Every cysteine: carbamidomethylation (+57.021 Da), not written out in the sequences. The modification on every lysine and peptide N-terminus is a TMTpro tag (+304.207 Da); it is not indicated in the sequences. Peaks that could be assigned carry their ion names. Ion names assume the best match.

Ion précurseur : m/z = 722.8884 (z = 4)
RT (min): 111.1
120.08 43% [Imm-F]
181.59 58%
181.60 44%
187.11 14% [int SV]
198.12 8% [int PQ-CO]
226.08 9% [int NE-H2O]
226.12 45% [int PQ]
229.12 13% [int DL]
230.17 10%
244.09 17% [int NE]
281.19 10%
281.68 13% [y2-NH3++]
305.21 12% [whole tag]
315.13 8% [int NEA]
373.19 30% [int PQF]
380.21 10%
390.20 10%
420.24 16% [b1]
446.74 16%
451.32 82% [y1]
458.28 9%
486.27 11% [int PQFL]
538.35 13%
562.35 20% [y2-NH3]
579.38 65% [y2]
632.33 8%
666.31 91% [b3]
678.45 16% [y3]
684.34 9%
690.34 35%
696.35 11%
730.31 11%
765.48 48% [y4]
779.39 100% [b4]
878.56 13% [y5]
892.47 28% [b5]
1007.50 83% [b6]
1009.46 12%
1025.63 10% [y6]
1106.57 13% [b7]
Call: DMDLIDVNEAFAPQFLSVQK (99%)
Mods: only the fixed ones
Calculated mass: 2887.5287 Da
Precursor mass error: -1.4 ppm
Bond coverage: 12 of 19
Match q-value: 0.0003
Source protein: 3-ketoacyl-CoA thiolase, mitochondrial (Acaa2, Q8BWT1)
Protein's organism: Mus musculus
Observed mass: 2887.524 Da

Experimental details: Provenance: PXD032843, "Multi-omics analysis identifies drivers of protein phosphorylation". Organism(s): Mus musculus. Protein digestion was performed with trypsin. How were the ions fragmented? By HCD.